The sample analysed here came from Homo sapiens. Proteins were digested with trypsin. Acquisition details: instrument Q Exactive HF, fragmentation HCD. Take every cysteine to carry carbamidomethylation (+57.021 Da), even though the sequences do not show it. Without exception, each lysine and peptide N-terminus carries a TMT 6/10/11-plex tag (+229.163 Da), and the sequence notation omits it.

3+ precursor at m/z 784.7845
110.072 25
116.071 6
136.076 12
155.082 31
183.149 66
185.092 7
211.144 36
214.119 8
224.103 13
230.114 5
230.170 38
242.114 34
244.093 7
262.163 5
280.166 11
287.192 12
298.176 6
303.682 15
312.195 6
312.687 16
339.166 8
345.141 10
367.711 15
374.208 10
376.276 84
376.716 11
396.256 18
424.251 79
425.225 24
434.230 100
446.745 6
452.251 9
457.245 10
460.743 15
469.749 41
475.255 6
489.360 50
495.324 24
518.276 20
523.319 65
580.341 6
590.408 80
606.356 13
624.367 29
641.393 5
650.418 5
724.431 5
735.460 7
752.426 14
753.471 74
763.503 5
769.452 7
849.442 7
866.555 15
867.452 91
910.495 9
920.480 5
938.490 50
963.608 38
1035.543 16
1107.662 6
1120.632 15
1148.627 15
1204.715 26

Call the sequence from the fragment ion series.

Taking the precursor at m/z 784.7845 with its charge of 3+, we get a neutral mass of 2351.332 Da.

y ladder from the C-terminus, baseline water + proton = 19.018:
y1 376.276: +357.258 = K(+229.16)
y2 489.360: +113.084 = L/I
y3 590.408: +101.048 = T
y4 753.471: +163.063 = Y
y5 866.555: +113.084 = L/I
y6 963.608: +97.053 = P
y8 1107.662: +144.054 = a gap, perhaps G + S
y9 1204.715: +97.053 = P
Gap between the last y ion and the whole peptide (MH+): 1147.62 = an unread stretch

b series, read from the N-terminus, beginning at a proton (1.007):
b1 287.192: +286.185 = G with the terminal +229.16
b2 424.251: +137.059 = H
b3 523.319: +99.068 = V
b4 624.367: +101.048 = T
b5 752.426: +128.059 = Q
b6 867.452: +115.026 = D
b7 938.490: +71.038 = A
b8 1035.543: +97.053 = P
b9 1148.627: +113.084 = L/I

Reading, N- to C-terminus: GHVTQDAPLP[144.054]PLYTLK (unresolved stretches are given as masses). I and L are not distinguished.

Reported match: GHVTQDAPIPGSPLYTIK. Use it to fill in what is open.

144.054 Da is GS, whose residues add up to 144.053.
Peptide mass: 2351.325 Da (calculated).

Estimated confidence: 99%
Labelled peaks: 434.230 -> b6²⁺; 867.452 -> b6; 376.276 -> y1; 590.408 -> y3; 424.251 -> b2; 753.471 -> y4; 183.149 -> PI-CO internal; 523.319 -> b3; 489.360 -> y2; 938.490 -> b7; 469.749 -> b7²⁺; 963.608 -> y6; 230.170 -> whole tag; 211.144 -> PI internal; 242.114 -> PGS internal; 155.082 -> PG internal; 624.367 -> b4; 1204.715 -> y9; 110.072 -> imm(H); 425.225 -> b6-H2O²⁺; 495.324 -> a3; 518.276 -> b8²⁺; 396.256 -> a2; 1035.543 -> b8; 312.687 -> b4²⁺; 303.682 -> b4-H2O²⁺; 367.711 -> b5-H2O²⁺; 460.743 -> b7-H2O²⁺; 1148.627 -> b9; 1120.632 -> a9; 866.555 -> y5; 752.426 -> b5; 606.356 -> b4-H2O; 224.103 -> PGS-H2O internal; 287.192 -> b1; 136.076 -> imm(Y); 280.166 -> SPL-H2O internal; 376.716 -> b5²⁺; 374.208 -> PLY internal; 345.141 -> TQD internal; 452.251 -> PIPGS internal; 910.495 -> a7; 339.166 -> PGSP internal; 849.442 -> b6-H2O; 185.092 -> SP internal; 244.093 -> QD internal; 735.460 -> y4-H2O; 1107.662 -> y8; 298.176 -> SPL internal; 475.255 -> PLYT internal; 920.480 -> b7-H2O; 230.114 -> TQ internal; 724.431 -> a5; 262.163 -> b3²⁺